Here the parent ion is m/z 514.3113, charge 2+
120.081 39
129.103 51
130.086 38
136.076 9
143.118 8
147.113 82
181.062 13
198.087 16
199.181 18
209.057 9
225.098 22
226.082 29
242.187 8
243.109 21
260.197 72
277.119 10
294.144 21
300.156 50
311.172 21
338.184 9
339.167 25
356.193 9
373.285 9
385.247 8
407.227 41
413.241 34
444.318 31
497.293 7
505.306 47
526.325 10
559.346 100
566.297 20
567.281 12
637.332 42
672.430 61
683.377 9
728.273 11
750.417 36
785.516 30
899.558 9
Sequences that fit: {"QNLIDAIIK": "99%"}
Modified residues: none; Neutral mass: 1026.608 Da
Fragment annotation: 129.103 (y1-H2O), 130.086 (y1-NH3), 147.113 (y1), 225.098 (b2-H2O), 226.082 (b2-NH3), 242.187 (y2-H2O), 243.109 (b2), 260.197 (y2), 300.156 (int(IDA)), 338.184 (b3-H2O), 339.167 (b3-NH3), 356.193 (b3), 373.285 (y3), 413.241 (int(LIDA)), 444.318 (y4), 505.306 (parent-H2O²⁺), 559.346 (y5), 566.297 (b5-H2O), 567.281 (b5-NH3), 637.332 (b6-H2O), 672.430 (y6), 750.417 (b7-H2O), 785.516 (y7), 899.558 (y8)

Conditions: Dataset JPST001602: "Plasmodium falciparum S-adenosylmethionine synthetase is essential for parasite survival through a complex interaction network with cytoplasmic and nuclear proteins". Recorded for this sample: organism: Plasmodium falciparum; strain: NF54; extract: streptavidin pull-down of biotinylated proteins; method: nanoLC-MS/MS Orbitrap Exploris 480 DDA positive mode. The digestion used trypsin. Fragmentation = HCD.